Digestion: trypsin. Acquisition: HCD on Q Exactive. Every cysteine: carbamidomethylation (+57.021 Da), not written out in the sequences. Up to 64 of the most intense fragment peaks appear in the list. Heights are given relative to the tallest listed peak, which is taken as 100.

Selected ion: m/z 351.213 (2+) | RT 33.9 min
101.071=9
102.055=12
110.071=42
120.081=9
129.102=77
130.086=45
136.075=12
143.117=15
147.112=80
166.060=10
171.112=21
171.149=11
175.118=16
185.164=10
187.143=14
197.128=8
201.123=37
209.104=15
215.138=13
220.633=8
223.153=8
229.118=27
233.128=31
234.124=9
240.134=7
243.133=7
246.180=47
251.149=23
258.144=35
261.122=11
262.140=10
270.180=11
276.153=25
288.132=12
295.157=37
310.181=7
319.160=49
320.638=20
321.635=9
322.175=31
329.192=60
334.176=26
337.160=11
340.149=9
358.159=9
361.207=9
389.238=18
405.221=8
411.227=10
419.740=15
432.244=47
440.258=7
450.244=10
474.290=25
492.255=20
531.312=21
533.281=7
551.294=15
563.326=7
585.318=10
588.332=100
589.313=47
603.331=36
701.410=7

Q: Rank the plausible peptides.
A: LGVIGDK
Match probability: 99%

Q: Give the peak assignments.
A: y1+ +K at 147.112, y2+ +D at 262.140, y3+ +G at 319.160, y4+ +I at 432.244, y5+ +V at 531.312, y6+ +G at 588.332, b2+ +LG at 171.112, b3+ +V at 270.180, y1-H2O+ at 129.102, y1-NH3+ at 130.086, a2+ at 143.117